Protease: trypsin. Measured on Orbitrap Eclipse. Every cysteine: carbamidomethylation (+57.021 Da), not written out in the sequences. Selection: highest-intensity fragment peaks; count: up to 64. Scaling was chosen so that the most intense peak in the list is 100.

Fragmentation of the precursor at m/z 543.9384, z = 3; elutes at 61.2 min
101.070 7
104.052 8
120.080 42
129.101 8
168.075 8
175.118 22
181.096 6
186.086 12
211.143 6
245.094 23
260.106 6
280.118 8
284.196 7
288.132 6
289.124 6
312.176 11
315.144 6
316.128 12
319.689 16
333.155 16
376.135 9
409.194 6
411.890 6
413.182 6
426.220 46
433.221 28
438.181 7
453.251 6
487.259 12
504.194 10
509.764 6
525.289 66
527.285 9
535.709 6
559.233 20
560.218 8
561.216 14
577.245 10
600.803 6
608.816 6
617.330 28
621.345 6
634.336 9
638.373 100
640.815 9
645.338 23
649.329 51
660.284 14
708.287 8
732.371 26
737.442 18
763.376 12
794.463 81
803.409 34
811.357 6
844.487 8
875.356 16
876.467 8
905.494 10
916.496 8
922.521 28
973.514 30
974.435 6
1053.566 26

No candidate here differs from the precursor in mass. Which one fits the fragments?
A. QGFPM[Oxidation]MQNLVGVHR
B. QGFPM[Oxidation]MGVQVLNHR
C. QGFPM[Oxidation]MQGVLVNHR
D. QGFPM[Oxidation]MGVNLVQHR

Candidate C: QGFPM[Oxidation]MQGVLVNHR.

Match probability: 99%
Assigned peaks:
175.118  y1
312.176  y2
426.220  y3
525.289  y4
638.373  y5
319.689  y5++
737.442  y6
794.463  y7
922.521  y8
1053.566  y9
527.285  y9++
600.803  y10++
649.329  y11++
433.221  y11+++
186.086  b2
333.155  b3
577.245  b5
708.287  b6
409.194  y3-NH3
621.345  y5-NH3
905.494  y8-NH3
453.251  y8-NH3++
617.330  y11-CH4SO++
640.815  y11-NH3++
168.075  b2-H2O
315.144  b3-H2O
316.128  b3-NH3
413.182  b4-NH3
559.233  b5-H2O
560.218  b5-NH3
875.356  b8-H2O
101.070  a1
245.094  internal PM[Oxidation]
260.106  internal MQ
376.135  internal PM[Oxidation]M
504.194  internal PM[Oxidation]MQ
561.216  internal PM[Oxidation]MQG
660.284  internal PM[Oxidation]MQGV
104.052  imm. M
120.080  imm. F